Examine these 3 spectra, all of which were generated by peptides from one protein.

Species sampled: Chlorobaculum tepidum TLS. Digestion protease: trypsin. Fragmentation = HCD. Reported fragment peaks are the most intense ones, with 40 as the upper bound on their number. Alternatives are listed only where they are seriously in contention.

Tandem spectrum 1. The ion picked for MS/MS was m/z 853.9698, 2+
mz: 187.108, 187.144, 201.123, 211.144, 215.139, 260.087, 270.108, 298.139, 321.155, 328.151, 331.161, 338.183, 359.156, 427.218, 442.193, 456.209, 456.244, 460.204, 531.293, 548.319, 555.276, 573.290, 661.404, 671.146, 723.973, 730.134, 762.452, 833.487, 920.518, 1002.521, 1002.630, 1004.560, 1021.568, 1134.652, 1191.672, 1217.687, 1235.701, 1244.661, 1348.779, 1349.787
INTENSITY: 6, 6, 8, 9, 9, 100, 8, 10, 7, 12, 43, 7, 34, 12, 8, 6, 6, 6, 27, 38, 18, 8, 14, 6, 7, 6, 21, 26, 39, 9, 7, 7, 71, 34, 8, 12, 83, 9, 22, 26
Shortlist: {"SGDVITLTSATLPLYR": "99%"}
What each peak is: internal-IT-28 = 187.14 | internal-LP = 211.14 | internal-IT = 215.14 | b3 = 260.09 | y2-17 = 321.16 | a4 = 331.16 | y2 = 338.18 | b4 = 359.16 | y4-17 = 531.29 | y4 = 548.32 | b6-18 = 555.28 | b6 = 573.29 | y5 = 661.40 | y6 = 762.45 | y7 = 833.49 | y8 = 920.52 | y9 = 1021.57 | y10 = 1134.65 | y11-18 = 1217.69 | y11 = 1235.70 | y12 = 1348.78 | y12 isotope = 1349.79

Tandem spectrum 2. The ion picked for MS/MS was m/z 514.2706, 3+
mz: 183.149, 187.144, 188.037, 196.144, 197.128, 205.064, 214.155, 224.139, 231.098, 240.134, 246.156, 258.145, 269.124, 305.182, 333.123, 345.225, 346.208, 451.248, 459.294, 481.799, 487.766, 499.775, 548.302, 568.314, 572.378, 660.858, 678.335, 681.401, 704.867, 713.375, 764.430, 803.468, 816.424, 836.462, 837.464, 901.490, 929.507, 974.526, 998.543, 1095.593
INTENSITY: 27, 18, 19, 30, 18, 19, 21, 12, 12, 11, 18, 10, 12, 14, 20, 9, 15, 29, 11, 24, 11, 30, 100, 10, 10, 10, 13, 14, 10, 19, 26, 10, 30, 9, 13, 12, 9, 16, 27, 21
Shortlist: {"GM(ox)QLPPHAQFIGTK": "99%"}
What each peak is: b2 = 205.06 | b3-64 = 269.12 | y3 = 305.18 | b3 = 333.12 | y8^2 = 451.25 | y9^2 = 499.78 | y10^2 = 548.30 | internal-PPHAQF = 678.34 | b7-64 = 713.38 | y7 = 764.43 | y8 = 901.49 | y9 = 998.54 | y10 = 1095.59

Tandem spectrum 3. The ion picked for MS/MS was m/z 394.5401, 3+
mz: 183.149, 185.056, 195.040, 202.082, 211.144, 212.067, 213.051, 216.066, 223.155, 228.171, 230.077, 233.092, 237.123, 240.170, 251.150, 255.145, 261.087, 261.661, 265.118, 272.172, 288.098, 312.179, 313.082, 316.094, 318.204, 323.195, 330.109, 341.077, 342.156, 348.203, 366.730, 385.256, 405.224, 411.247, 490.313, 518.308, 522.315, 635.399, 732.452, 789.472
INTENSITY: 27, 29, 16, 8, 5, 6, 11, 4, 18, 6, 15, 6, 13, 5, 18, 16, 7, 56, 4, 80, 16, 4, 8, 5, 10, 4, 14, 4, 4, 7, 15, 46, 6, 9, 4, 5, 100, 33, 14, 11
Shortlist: {"DNYGPIHIPR": "99%"}
What each peak is: internal-PI-28 = 183.15 | a2 = 202.08 | internal-PI = 211.14 | b2-18 = 212.07 | b2-17 = 213.05 | internal-IH-28 = 223.16 | b2 = 230.08 | internal-IH = 251.15 | y2-17 = 255.15 | y4^2 = 261.66 | y2 = 272.17 | y5^2 = 318.20 | internal-PIH = 348.20 | y6^2 = 366.73 | y3 = 385.26 | internal-GPIH = 405.22 | y4 = 522.32 | y5 = 635.40 | y6 = 732.45 | y7 = 789.47

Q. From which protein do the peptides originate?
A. Signal peptidase I (lepB, Q8KCH1).

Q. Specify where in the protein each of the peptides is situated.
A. GMQLPPHAQFIGTK (126-139), DNYGPIHIPR (159-168), SGDVITLTSATLPLYR (169-184).

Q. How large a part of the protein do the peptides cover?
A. They cover 14% of the protein, 40 of its 280 residues.